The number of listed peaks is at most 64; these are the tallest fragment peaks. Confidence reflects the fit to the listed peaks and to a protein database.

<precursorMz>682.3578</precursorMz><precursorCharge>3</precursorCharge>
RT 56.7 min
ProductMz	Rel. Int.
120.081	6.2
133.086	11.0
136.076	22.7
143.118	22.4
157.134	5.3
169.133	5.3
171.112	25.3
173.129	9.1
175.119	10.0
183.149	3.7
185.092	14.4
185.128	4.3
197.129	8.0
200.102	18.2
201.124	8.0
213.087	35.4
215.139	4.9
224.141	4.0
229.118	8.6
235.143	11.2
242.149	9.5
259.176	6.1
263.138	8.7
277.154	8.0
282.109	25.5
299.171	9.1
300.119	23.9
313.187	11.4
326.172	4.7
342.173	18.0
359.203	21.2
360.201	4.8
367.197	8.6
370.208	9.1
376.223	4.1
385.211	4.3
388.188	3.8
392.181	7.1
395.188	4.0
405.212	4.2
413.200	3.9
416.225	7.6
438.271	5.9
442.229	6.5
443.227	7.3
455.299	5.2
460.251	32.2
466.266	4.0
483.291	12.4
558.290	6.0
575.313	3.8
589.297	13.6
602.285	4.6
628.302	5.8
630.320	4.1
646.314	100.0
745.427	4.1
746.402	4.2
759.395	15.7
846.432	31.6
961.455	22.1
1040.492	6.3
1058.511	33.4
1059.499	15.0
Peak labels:
- y(1) +R, 175.119
- y(3) +PS, 359.203
- y(4) +T, 460.251
- y(5) +E, 589.297
- y(6) +G, 646.314
- y(7) +L, 759.395
- y(8) +S, 846.432
- y(9) +D, 961.455
- y(10) +P, 1058.511
- b(2) +AV, 171.112
- b(3) +A, 242.149
- b(4) +Q, 370.208
- b(5) +L, 483.291
- b(7) +YV, 745.427
- y(3)-NH3, 342.173
- y(4)-NH3, 443.227
- y(6)-H2O, 628.302
- y(10)-H2O, 1040.492
- b(3)-H2O, 224.141
- b(5)-NH3, 466.266
- a(2), 143.118
- a(5), 455.299
- internal SL-CO, 173.129
- internal PS, 185.092
- internal AQ, 200.102
- internal SL, 201.124
- internal PD, 213.087
- internal VE, 229.118
- internal YV-CO, 235.143
- internal YV, 263.138
- internal LY, 277.154
- internal PDS-H2O, 282.109
- internal VAQ, 299.171
- internal PDS, 300.119
- internal AQL, 313.187
- internal LPD, 326.172
- internal LYV, 376.223
- internal YVE, 392.181
- internal QLY, 405.212
- internal LPDS, 413.200
- Y immonium, 136.076
Proposed sequence: AVAQLYVELPDSLGETPSR [99%]
Elemental formula: C90H145N23O31
Mass error: +1.9 ppm
Explained intensity: 83%
Order not shown by the fragments: A1-V2, Y6-V7, E8-L9, P17-S18

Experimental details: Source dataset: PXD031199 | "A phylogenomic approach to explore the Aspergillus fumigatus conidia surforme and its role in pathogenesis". Trypsin shaving of 1e9 conidia for 5 min at 37 C, filtered, acidified, dried; nanoLC (C18, 90 min gradient) on Q Exactive HF, Top15 DDA, positive mode. Conditions of this sample: material: conidial surface peptides (trypsin shaving); medium: potato dextrose agar. The proteins underwent trypsin digestion. Acquisition was done on Q Exactive HF.